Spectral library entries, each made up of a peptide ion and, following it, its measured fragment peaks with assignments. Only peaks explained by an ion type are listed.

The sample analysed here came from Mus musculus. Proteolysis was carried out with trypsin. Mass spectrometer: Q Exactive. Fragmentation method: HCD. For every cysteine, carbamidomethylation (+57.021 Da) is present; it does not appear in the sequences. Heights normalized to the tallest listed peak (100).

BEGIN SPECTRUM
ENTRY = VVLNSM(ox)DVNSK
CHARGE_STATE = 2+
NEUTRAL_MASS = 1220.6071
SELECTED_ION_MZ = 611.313
86.10 (57) Imm-L/I
129.10 (25) y1-H2O+
130.09 (10) y1-NH3+
147.11 (17) y1+
171.15 (100) a2+
185.17 (8) int VL-CO
199.14 (75) b2+
200.14 (6) int LN-CO
213.16 (5) int VL
228.14 (8) int LN
234.14 (8) y2+
312.23 (10) b3+
327.20 (5) int VLN
348.19 (15) y3+
447.26 (9) y4+
455.70 (7) y8++
503.73 (7) y9-NH3++
512.24 (10) y9++
553.26 (5) y10-NH3++
732.35 (6) y7-CH4SO+
796.35 (16) y7+
846.40 (6) y8-CH4SO+
910.39 (24) y8+
959.47 (8) y9-CH4SO+
1023.48 (25) y9+
END SPECTRUM
Reliability: high, 99%